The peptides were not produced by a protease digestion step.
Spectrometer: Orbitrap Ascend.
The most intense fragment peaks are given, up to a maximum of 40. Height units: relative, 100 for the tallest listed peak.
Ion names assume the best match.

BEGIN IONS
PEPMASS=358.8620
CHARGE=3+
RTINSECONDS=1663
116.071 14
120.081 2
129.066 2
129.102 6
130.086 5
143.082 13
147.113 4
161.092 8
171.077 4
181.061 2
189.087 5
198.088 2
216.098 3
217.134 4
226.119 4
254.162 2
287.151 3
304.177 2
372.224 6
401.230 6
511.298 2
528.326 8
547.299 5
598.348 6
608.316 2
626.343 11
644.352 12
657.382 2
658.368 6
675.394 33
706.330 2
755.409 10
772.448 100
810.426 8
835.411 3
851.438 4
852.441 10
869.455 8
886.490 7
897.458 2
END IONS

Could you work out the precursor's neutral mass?
1073.564 Da = 3 × (m/z − 1.00728).

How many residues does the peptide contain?
The peptide has 9 residues.

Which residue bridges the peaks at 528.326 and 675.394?
The observed gap, 147.068, agrees with the residue mass of phenylalanine (F), 147.068.

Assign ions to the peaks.
| m/z | ion |
|---|---|
| 147.113 | y(1) +K |
| 372.224 | y(3) +PQ |
| 528.326 | y(4) +R |
| 675.394 | y(5) +F |
| 772.448 | y(6) +P |
| 886.490 | y(7) +N |
| 189.087 | b(2) +ST |
| 129.102 | y(1)-H2O |
| 130.086 | y(1)-NH3 |
| 511.298 | y(4)-NH3 |
| 658.368 | y(5)-NH3 |
| 171.077 | b(2)-H2O |
| 161.092 | a(2) |
| 198.088 | internal-TN-H2O |
| 216.098 | internal-TN |
| 226.119 | internal-PQ |
| 254.162 | internal-RP |
| 304.177 | internal-FR |
| 401.230 | internal-PFR |
| 626.343 | internal-PFRPQ |
| 120.081 | imm F |

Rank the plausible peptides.
#1 STNPFRPQK | very strong, 99%

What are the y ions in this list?
y1, y3, y4, y5, y6 and y7.

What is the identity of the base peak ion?
m/z 772.448: y(6), the last 6 residues (PFRPQK), charge 1+.

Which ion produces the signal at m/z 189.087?
For m/z 189.087, the assignment is b(2): the first 2 residues (ST), charge 1+.

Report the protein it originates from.
Guanine nucleotide-binding protein G(I)/G(S)/G(O) subunit gamma-5B (GNG5B, A0A804HLA8), residues 55 to 63; it is shared, with other genes numbering 1.